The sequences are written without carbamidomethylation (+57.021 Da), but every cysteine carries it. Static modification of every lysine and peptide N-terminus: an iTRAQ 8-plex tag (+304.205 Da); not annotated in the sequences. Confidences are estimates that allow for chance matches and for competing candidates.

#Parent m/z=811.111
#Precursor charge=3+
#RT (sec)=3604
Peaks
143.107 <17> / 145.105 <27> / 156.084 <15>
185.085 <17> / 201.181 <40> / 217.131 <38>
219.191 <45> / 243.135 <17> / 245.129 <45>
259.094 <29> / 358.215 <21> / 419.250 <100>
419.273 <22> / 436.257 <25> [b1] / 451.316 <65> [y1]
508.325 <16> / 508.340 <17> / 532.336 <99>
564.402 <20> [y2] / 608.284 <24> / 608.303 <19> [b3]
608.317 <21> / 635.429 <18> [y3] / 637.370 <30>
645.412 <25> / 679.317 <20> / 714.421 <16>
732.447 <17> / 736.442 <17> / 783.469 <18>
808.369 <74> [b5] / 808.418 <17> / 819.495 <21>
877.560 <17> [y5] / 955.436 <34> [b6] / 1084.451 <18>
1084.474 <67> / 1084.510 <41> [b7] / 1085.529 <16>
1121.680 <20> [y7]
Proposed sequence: MGDAEFEILPFIEALK
How sure: high
Modified residues: only the fixed ones
Formula: C99[13C]14H179N23[15N]2O31S
Neutral mass: 2430.311 Da
Residues the ladder does not order: G2-D3, A4-E5, P10-F11, I12-E13

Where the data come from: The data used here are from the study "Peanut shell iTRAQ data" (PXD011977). The material is from Arachis hypogaea. Conditions of this sample: run type: fraction series; material: shell; extract: high-pH reversed-phase peptide fraction; itraq channels: mixed treatment conditions. The sample was digested using trypsin. Instrument: TripleTOF 5600.